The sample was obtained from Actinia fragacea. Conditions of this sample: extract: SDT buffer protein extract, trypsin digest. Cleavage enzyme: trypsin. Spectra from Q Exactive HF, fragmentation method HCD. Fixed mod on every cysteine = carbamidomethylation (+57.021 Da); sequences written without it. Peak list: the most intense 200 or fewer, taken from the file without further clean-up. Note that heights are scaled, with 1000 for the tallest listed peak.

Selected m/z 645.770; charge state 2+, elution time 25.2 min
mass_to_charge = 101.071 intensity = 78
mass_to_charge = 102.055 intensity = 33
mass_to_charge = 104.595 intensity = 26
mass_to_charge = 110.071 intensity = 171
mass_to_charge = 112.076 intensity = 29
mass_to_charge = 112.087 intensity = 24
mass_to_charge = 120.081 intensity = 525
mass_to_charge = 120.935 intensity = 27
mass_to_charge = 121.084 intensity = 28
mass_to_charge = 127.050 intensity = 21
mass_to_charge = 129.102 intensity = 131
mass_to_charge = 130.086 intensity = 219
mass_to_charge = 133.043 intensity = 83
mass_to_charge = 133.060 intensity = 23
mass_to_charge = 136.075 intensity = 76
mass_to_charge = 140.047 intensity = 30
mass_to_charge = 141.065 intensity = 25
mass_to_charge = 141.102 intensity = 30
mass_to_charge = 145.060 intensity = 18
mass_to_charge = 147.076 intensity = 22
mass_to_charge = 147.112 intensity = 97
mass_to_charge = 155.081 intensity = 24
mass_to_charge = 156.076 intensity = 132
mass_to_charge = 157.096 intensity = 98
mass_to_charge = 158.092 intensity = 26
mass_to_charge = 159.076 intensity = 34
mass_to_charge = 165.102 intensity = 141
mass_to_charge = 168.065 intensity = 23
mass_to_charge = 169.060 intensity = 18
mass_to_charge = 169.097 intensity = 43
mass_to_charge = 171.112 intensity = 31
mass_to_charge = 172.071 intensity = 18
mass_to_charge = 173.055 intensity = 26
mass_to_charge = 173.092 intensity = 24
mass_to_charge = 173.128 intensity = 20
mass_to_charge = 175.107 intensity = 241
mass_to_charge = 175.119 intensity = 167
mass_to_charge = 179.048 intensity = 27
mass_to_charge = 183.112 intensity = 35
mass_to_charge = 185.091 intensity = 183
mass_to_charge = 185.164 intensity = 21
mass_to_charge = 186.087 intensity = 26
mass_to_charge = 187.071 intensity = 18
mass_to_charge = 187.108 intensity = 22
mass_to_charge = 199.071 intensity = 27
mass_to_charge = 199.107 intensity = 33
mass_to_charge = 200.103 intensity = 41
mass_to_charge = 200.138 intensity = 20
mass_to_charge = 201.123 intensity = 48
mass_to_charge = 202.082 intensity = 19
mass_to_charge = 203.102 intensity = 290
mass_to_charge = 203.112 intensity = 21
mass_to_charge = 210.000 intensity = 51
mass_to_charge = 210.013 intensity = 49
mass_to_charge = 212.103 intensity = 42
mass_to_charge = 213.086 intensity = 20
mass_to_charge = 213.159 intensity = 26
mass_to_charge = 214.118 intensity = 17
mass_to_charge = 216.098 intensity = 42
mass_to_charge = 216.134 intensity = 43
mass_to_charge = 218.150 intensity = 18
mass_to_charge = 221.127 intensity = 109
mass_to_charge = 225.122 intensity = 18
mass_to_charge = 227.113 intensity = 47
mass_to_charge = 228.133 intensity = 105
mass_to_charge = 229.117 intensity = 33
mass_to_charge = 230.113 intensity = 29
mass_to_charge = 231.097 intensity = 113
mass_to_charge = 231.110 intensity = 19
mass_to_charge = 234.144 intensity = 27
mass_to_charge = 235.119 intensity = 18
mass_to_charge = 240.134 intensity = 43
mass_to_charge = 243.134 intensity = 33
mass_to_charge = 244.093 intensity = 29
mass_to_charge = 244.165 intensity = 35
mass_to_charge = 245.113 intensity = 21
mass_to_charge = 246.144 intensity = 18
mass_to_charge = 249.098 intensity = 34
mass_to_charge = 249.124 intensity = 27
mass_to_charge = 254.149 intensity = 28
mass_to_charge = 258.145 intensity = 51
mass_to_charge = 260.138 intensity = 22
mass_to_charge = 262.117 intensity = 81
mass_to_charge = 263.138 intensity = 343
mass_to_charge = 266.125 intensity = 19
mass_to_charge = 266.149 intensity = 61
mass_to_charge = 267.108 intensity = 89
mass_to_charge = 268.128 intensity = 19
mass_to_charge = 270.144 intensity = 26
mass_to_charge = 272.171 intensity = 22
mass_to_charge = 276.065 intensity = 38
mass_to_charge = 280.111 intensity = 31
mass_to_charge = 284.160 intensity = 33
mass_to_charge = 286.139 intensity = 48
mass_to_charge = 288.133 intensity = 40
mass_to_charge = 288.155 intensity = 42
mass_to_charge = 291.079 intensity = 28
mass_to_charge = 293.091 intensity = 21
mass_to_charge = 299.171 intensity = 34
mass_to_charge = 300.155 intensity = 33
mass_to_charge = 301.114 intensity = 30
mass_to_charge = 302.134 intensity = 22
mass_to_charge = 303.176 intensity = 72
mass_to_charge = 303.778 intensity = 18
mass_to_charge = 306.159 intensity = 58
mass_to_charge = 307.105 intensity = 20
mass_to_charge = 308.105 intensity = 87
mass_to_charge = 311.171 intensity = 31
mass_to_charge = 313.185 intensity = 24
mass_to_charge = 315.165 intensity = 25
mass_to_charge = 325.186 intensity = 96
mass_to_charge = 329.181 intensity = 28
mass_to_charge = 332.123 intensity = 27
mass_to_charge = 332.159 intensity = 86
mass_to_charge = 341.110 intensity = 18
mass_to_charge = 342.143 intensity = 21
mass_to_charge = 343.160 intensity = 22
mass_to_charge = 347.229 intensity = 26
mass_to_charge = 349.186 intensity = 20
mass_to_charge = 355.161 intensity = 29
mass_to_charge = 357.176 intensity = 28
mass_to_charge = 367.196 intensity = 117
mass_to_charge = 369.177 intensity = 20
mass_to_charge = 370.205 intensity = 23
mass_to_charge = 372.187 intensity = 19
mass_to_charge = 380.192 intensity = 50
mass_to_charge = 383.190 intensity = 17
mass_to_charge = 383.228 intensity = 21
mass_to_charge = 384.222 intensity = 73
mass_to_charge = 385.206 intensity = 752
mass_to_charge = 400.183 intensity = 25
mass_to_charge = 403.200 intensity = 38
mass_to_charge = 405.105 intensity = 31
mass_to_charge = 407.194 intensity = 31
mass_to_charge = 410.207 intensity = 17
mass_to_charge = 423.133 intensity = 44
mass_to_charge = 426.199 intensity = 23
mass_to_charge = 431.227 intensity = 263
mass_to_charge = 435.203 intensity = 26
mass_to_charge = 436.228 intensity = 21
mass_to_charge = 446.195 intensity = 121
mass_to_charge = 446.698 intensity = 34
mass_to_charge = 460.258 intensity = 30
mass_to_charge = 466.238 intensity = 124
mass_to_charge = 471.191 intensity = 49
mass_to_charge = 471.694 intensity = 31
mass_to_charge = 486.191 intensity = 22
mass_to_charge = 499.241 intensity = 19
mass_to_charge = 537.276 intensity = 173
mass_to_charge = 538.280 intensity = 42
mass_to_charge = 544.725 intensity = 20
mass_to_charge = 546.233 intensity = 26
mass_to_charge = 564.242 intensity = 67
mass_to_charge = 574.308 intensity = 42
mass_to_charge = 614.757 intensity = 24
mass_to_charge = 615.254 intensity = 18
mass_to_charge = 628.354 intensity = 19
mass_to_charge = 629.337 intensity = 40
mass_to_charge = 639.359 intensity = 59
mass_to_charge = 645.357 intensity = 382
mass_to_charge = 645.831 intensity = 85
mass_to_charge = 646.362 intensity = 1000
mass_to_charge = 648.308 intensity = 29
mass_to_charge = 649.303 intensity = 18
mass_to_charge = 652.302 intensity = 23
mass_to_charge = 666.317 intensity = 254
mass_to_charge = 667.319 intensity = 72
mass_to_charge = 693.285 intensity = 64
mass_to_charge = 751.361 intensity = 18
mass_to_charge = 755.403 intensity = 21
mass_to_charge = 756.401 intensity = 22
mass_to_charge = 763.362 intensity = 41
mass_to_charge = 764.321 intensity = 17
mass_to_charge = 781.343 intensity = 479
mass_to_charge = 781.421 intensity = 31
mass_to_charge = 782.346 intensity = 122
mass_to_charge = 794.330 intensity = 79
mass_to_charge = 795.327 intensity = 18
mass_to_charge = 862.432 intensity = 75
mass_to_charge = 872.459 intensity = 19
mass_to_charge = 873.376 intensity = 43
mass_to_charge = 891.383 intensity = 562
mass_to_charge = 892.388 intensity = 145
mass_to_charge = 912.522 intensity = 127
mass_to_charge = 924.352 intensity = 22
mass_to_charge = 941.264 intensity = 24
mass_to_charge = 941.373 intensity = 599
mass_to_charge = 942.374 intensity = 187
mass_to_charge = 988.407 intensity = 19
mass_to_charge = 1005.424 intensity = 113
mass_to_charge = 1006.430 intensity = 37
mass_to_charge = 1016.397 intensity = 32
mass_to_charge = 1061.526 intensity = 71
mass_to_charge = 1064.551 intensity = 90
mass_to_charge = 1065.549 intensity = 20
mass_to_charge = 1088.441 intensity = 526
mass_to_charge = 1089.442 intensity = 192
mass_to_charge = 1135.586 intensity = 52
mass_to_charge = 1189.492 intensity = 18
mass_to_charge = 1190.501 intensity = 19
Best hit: TTFCDEAYQR [0.99]
PTMs: only the fixed ones
Elemental formula: C54H79N15O20S
Monoisotopic mass: 1289.5347 Da
Neutral mass: 1289.525 Da
Peak identities: immonium Q at 101.071; immonium E at 102.055; immonium R-17 at 112.087; immonium F at 120.081; immonium F isotope at 121.084; immonium C(cam) at 133.043; immonium Y at 136.075; y(1)-17 at 158.092; a(2) at 175.107; y(1) at 175.119; b(2)-18 at 185.091; b(2) at 203.102; y(2) at 303.176; b(3)-18 at 332.159; CDE internal at 405.105; FCD internal at 423.133; y(3) at 466.238; y(7)^2 at 471.191; y(7)^2 isotope at 471.694; y(4) at 537.276; y(4) isotope at 538.280; y(8)^2 at 544.725; y(5)-18 at 648.308; y(5) at 666.317; y(5) isotope at 667.319; y(6)-17 at 764.321; y(6) at 781.343; y(6) isotope at 782.346; y(7)-17 at 924.352; y(7) at 941.373; y(7) isotope at 942.374; y(8) at 1088.441; y(8) isotope at 1089.442; y(9) at 1189.492; y(9) isotope at 1190.501